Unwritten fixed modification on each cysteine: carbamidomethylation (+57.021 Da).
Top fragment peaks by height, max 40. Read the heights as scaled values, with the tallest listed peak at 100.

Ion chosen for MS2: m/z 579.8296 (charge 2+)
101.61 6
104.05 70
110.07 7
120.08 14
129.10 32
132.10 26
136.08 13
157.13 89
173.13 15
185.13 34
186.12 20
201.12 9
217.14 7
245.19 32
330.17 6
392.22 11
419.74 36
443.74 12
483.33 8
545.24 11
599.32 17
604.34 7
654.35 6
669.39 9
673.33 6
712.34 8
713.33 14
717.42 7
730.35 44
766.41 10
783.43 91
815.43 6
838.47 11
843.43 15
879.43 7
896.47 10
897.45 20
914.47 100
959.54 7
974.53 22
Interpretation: AIGKLGENMIL
Probability correct: 99%
Mods: none; Molecular formula: C51H91N13O15S; Theoretical neutral mass: 1157.6478 Da; Precursor error: -2.7 ppm; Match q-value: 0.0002
Labelled peaks:
imm M 104.05
y1 132.10
a2 157.13
b2 185.13
internal-GK 186.12
y2 245.19
b8^2 392.22
b5 483.33
b7 669.39
b8-17 766.41
b8 783.43
b9-18 896.47
b9-17 897.45
b9 914.47
y9 974.53

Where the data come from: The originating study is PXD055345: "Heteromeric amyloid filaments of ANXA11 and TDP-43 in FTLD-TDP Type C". Derived from Homo sapiens. Recorded for this sample: material: prefrontal cortex, sarkosyl-insoluble filament extract; clinical group: FTLD-TDP type C; extract: sarkosyl-insoluble, chymotrypsin digest; fraction: 1. Digest: chymotrypsin. The instrument was Q Exactive Plus, and the fragmentation method was HCD.